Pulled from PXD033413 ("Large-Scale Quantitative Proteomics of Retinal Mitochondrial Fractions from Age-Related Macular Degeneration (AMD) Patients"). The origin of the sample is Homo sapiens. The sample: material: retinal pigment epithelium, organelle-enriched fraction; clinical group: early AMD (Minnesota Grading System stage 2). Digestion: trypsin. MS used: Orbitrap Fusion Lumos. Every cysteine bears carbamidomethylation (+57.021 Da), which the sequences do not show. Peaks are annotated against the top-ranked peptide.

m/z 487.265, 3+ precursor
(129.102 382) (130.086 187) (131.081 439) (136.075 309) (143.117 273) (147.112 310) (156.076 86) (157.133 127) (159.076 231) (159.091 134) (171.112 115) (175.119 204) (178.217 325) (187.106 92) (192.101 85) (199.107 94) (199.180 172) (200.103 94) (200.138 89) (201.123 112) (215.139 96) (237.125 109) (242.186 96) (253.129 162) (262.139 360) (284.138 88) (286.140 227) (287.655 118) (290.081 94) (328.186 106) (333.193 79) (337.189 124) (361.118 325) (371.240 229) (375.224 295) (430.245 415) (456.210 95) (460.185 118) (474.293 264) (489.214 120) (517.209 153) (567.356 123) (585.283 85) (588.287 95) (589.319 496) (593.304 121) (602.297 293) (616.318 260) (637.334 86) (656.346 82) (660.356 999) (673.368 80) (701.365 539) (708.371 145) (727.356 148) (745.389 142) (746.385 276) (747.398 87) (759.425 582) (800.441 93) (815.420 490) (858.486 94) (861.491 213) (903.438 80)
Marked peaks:
147.11: y1 +K
262.14: y2 +D
375.22: y3 +L
474.29: y4 +V
589.32: y5 +D
660.36: y6 +A
759.43: y7 +V
858.49: y8 +V
242.19: b2 +LK
602.30: b5 +CEA
701.37: b6 +V
800.44: b7 +V
129.10: y1-18
130.09: y1-17
673.37: a6
286.14: internal VAD
328.19: internal DVL
361.12: internal CEA
460.19: internal CEAV
489.21: internal KCEA
What it could be:
  LKCEAVVADVLDK - 0.99
Chemical formula: C63H110N16O21S; Theoretical neutral mass: 1458.7752 Da; Bonds covered: 9 of 12; Source protein: Peroxisomal multifunctional enzyme type 2 (HSD17B4, P51659); Location: 423-435; Organism: Homo sapiens; Neutral mass: 1458.773 Da